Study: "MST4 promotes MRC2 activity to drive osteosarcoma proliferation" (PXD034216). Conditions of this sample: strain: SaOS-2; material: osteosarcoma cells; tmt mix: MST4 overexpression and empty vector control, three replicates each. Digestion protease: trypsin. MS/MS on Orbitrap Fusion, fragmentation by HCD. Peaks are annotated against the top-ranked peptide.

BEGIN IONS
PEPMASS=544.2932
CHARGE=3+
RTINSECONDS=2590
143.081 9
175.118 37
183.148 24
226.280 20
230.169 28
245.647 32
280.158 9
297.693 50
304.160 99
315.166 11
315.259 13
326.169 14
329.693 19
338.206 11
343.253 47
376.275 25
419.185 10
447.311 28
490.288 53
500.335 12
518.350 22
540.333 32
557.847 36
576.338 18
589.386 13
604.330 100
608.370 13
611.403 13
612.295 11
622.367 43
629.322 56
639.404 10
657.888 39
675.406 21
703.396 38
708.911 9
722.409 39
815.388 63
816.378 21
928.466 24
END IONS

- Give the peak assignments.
  y1 +R at 175.12, y2 +E at 304.16, y3 +D at 419.19, y5 +PI at 629.32, y5++ at 315.17, y7 +GE at 815.39, y8 +I at 928.47, b1 +(tmt)-I at 343.25, b2 +M(ox) at 490.29, b3 +N at 604.33, b4 +V at 703.40, y5-NH3 at 612.30, b3-CH4SO at 540.33, b4-CH4SO at 639.40, a1 at 315.26, a3 at 576.34, a4 at 675.41, internal PID at 326.17, tag ion at 230.17

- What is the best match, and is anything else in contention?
  (tmt)-IM(ox)NVIGEPIDER
Conf.: 0.99
Not ruled out: n/a

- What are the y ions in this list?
  y1, y2, y3, y5, y7 and y8.

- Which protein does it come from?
  ATP synthase F(1) complex subunit beta, mitochondrial (ATP5F1B, P06576), residues 144 to 155.